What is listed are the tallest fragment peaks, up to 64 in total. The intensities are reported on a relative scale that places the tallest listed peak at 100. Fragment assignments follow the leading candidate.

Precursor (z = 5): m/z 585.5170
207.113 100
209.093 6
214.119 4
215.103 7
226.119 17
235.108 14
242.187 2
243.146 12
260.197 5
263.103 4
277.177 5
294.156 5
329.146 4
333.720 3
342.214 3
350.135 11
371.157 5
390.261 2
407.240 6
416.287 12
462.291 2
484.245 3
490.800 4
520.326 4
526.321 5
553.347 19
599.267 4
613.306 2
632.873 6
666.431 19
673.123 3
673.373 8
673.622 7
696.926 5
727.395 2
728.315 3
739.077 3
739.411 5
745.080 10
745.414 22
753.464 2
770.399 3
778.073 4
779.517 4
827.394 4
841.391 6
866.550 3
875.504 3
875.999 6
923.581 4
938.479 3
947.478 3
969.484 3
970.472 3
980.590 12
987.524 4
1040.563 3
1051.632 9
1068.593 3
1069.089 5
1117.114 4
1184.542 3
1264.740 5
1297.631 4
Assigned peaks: 260.197: y2 +IK, 416.287: y4 +GV, 553.347: y5 +H, 277.177: y5^2+, 666.431: y6 +L, 333.720: y6^2+, 779.517: y7 +I, 390.261: y7^2+, 866.550: y8 +S, 923.581: y9 +G, 462.291: y9^2+, 980.590: y10 +G, 490.800: y10^2+, 1051.632: y11 +A, 526.321: y11^2+, 1264.740: y14 +GGV, 632.873: y14^2+, 696.926: y15^2+ +K, 753.464: y16^2+ +L, 875.504: y18^2+ +DE, 1068.593: y22^2+, 1117.114: y23^2+ +P, 745.080: y23^3+, 235.108: b2 +SF, 350.135: b3 +D, 242.187: y2-H2O, 207.113: a2, 214.119: internal-VN, 215.103: internal-DV, 243.146: internal-NK, 263.103: internal-FD, 294.156: internal-HGV, 329.146: internal-DVN, 342.214: internal-VNK, 371.157: internal-PGSE, 407.240: internal-LHGV, 484.245: internal-PGSEI, 599.267: internal-PGSEID, 745.414: y23^3+ isotope, 875.999: y18^2+ isotope, 1069.089: y22^2+ isotope
Top candidate: SFDVNKPGSEIDELKGGVAGGSILHGVIK (0.99)
Modifications: none
Chemical formula: C129H211N35O42
Precursor error: +1.2 ppm
Explained intensity: 78%
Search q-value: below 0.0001
Neutral mass: 2922.549 Da
Order not shown by the fragments: S1-F2, V4-K6, G8-I11, D12-E13, G16-V18, G26-V27, I28-K29

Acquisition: Sample source (organism): Fusarium graminearum. Cleavage enzyme: trypsin. Instrument of acquisition: Q Exactive.